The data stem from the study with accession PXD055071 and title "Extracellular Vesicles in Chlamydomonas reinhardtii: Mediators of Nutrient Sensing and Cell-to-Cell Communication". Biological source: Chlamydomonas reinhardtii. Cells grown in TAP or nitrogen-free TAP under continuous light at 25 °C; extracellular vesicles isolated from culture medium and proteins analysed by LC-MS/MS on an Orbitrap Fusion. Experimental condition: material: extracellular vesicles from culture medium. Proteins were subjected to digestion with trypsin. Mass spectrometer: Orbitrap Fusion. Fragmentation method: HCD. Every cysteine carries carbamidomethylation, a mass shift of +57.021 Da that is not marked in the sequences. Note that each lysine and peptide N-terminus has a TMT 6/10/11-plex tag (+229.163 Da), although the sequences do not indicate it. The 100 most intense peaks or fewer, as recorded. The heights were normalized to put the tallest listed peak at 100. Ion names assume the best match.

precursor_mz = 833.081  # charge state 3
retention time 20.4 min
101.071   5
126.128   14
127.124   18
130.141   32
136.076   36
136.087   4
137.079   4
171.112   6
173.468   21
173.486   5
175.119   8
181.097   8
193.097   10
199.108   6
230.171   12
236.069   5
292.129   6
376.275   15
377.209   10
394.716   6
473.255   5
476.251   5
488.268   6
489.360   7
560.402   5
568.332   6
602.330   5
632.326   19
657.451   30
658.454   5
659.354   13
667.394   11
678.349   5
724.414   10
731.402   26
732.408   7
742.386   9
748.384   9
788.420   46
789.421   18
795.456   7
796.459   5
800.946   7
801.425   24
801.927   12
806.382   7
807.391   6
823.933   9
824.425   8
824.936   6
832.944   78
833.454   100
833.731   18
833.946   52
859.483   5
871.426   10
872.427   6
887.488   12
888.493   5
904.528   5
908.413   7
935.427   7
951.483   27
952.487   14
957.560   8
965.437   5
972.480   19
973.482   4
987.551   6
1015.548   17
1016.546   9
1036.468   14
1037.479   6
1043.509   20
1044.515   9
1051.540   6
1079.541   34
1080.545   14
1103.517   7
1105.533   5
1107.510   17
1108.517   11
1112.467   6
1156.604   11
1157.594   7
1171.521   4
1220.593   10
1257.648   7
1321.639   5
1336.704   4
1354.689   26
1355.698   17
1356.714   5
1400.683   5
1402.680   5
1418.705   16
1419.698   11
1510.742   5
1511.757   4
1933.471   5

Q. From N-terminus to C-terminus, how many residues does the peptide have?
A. Residue count: 21.

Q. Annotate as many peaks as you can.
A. y1 = 175.119; y5 = 602.330; y6 = 659.354; y7 = 806.382; y8 = 935.427; y9 = 1036.468; y10 = 1107.510; y11 = 1220.593; y12 = 1321.639; y13 = 1418.705; b1 = 377.209; b4 = 632.326; b5 = 731.402; b6 = 788.420; b7 = 951.483; b8 = 1079.541; y7-CH4SO = 742.386; y8-CH4SO = 871.426; y9-CH4SO = 972.480; y10-CH4SO = 1043.509; y11-CH4SO = 1156.604; y12-CH4SO = 1257.648; y13-H2O = 1400.683; b4-CH4SO = 568.332; b5-CH4SO = 667.394; b7-CH4SO = 887.488; b8-CH4SO = 1015.548; a8 = 1051.540; immonium Q = 101.071; immonium Y = 136.076; whole tag = 230.171; tag reporter = 126.128; tag reporter = 127.124; tag reporter = 130.141; immonium Y iso1 = 137.079; b5 iso1 = 732.408; b6 iso1 = 789.421; y7 iso1 = 807.391; y8-CH4SO iso1 = 872.427; b7-CH4SO iso1 = 888.493; b7 iso1 = 952.487; y9-CH4SO iso1 = 973.482; b8-CH4SO iso1 = 1016.546; y9 iso1 = 1037.479; y10-CH4SO iso1 = 1044.515; b8 iso1 = 1080.545; y10 iso1 = 1108.517; y13 iso1 = 1419.698

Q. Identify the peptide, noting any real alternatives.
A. M[Oxidation]PSAVGYQPTLATEM[Oxidation]GGLQER 99%

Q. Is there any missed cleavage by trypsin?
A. No missed sites.

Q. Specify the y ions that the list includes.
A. y1, y5, y6, y7, y8, y9, y10, y11, y12 and y13.

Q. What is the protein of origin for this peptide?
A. ATP synthase subunit beta, chloroplastic (atpB, P06541), residues 282 to 302; number of other genes with the same peptide: 6.

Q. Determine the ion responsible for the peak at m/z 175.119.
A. What appears at m/z 175.119 is y1, namely the last residue (R), charge 1+.